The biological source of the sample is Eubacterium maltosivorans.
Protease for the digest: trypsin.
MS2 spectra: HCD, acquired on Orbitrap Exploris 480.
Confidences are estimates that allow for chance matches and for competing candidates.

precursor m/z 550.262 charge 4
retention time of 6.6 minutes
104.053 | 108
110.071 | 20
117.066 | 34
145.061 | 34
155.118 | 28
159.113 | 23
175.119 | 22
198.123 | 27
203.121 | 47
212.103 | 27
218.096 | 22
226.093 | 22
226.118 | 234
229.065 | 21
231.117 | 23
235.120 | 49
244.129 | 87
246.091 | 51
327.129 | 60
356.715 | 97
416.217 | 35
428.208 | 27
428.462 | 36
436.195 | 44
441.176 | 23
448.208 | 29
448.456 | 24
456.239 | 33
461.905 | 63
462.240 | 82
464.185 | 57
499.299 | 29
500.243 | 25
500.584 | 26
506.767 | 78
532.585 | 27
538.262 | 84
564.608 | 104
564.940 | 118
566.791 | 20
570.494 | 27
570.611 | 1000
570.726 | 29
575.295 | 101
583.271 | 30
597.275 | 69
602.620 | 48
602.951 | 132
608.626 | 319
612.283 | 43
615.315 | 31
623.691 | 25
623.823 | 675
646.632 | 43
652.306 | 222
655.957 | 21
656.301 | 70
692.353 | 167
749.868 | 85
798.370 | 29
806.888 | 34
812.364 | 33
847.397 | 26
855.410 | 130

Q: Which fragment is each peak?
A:
104.05  immonium M
110.07  immonium H
117.07  a(2)
145.06  b(2)
175.12  y(1)
203.12  internal VM-CO
212.10  internal NP
218.10  internal MN-CO
226.12  b(3)-H2O
231.12  internal VM
235.12  internal HP
244.13  b(3)
246.09  internal MN
327.13  internal PND
356.72  y(7)^2
416.22  y(13)^3
441.18  internal NPND
461.91  y(14)^3
462.24  y(14)^3 isotope
499.30  y(5)
500.24  y(15)^3
506.77  y(11)^2
538.26  y(16)^3
570.61  y(17)^3
575.30  y(12)^2
608.63  y(18)^3
615.32  y(13)-NH3^2
623.82  y(13)^2
652.31  y(19)^3
656.30  b(20)^3
692.35  y(14)^2
749.87  y(15)^2
798.37  y(16)-NH3^2
806.89  y(16)^2
855.41  y(17)^2

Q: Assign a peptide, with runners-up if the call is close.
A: GSVMNPNDHPHGGGEGRAPVGR
Match confidence: 0.99

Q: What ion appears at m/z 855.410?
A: Ion: y(17)^2. m/z: 855.410. Corresponds to the last 17 residues (PNDHPHGGGEGRAPVGR), charge 2+.

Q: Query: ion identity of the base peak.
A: m/z 570.611 = y(17)^3; the last 17 residues (PNDHPHGGGEGRAPVGR), charge 3+.

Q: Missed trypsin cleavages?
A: Count: 1. Location: after R17.

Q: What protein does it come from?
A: Large ribosomal subunit protein uL2 (rplB, A0A4V1GM18), residues 222 to 243.